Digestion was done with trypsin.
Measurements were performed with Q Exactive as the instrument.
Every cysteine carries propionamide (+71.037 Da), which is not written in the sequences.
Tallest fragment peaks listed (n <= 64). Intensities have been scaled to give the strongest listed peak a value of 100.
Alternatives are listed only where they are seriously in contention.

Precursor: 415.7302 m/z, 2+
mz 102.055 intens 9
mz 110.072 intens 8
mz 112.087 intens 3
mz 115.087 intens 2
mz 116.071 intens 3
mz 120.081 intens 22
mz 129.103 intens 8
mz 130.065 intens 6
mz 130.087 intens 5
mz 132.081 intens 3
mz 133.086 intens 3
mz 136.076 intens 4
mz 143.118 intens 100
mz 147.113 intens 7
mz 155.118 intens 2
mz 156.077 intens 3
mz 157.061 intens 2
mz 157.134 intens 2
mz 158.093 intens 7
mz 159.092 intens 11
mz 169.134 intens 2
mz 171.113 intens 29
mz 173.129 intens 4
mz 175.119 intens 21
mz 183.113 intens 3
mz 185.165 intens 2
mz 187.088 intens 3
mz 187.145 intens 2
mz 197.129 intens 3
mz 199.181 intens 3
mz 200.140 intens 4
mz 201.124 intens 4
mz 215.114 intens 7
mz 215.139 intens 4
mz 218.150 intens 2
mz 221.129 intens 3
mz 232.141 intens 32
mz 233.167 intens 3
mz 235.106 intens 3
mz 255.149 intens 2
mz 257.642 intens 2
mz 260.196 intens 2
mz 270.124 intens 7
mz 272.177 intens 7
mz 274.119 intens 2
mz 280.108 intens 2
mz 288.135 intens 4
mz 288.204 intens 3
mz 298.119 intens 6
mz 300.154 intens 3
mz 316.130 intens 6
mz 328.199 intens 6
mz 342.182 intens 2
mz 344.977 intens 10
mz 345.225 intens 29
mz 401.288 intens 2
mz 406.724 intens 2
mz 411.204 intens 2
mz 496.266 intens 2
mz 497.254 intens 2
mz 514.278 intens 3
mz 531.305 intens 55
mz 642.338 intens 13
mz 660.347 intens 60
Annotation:
- 175.119: y1
- 232.141: y2
- 345.225: y3
- 531.305: y4
- 660.347: y5
- 171.113: b2
- 300.154: b3
- 158.093: y1-NH3
- 215.114: y2-NH3
- 328.199: y3-NH3
- 514.278: y4-NH3
- 257.642: y4-NH3++
- 642.338: y5-H2O
- 143.118: a2
- 406.724: precursor-H2O++
- 288.135: internal EW-CO
- 298.119: internal EW-H2O
- 316.130: internal EW
- 102.055: imm. E
- 112.087: imm. R-NH3
- 159.092: imm. W
Sequence: GLEWIGR
Probability: 99%
Modifications: none; Calculated mass: 829.4446 Da; Precursor mass error: +1.5 ppm; Explained intensity: 71%; Backbone bonds with an ion: 5 of 6; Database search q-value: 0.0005; Order taken from the database: G1-L2